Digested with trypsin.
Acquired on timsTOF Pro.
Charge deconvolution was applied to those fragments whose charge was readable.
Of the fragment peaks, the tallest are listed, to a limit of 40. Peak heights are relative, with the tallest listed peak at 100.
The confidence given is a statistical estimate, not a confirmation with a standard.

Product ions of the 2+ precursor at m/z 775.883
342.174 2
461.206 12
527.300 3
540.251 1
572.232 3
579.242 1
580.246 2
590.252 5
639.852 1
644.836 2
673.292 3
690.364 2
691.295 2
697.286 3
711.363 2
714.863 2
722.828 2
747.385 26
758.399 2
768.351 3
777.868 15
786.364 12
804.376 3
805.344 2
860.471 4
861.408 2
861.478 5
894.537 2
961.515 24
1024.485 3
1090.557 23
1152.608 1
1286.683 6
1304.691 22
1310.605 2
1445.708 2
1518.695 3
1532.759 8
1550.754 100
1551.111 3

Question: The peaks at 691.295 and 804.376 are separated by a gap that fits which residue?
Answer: A gap of 113.081 fits leucine or isoleucine (L/I), residue mass 113.084.

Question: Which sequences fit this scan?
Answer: DMK(hib)ETLGDDITVK
ID confidence: 90%

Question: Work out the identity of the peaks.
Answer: precursor (1550.754), y7 (747.385), y9 (961.515), y10 (1090.557), y11 (1304.691), b3 (461.206), b6-H2O (786.364), y11-H2O (1286.683), b4 (590.252), y8 (860.471), b6 (804.376), b4-H2O (572.232), y6 (690.364), b7 (861.408), b5 (691.295)

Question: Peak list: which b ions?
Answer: b3, b4, b5, b6 and b7.

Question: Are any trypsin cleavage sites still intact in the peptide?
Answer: Count: 0.

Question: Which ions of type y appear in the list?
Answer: y6, y7, y8, y9, y10 and y11.

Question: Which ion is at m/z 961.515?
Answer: m/z 961.515: y9, the last 9 residues (TLGDDITVK), charge 1+.